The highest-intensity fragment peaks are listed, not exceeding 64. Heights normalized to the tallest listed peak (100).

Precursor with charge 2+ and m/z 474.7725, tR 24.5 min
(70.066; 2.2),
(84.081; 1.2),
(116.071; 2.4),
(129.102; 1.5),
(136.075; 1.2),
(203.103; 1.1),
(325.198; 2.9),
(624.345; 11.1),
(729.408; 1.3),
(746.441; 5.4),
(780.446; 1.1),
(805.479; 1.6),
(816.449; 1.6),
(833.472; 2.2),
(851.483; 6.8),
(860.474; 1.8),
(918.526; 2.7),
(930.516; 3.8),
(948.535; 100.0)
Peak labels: 116.071 (y1), 203.103 (y2), 624.345 (y6), 780.446 (y7), 851.483 (y8), 325.198 (b3), 746.441 (b7), 833.472 (b8), 729.408 (b7-17), 816.449 (b8-17), 805.479 (a8), 948.535 (p), 70.066 (imm P)
Candidates:
* PARPAPRSP [confident, 98%]
Modified residues: none; Molecular formula: C41H69N15O11; Calculated mass: 947.5301 Da; Explained intensity: 92%; Cleavages seen: 5 of 8; Protein match: Nuclear envelope pore membrane protein POM 121 (POM121, Q96HA1); Protein positions: 167-175; Organism: Homo sapiens; Stretches of unproven order: P4-R7

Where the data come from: Species: Homo sapiens. Recorded for this sample: extract: MHC class I immunoprecipitated peptides. The analysis was done without digesting the sample with a protease. Instrument of acquisition: orbitrap.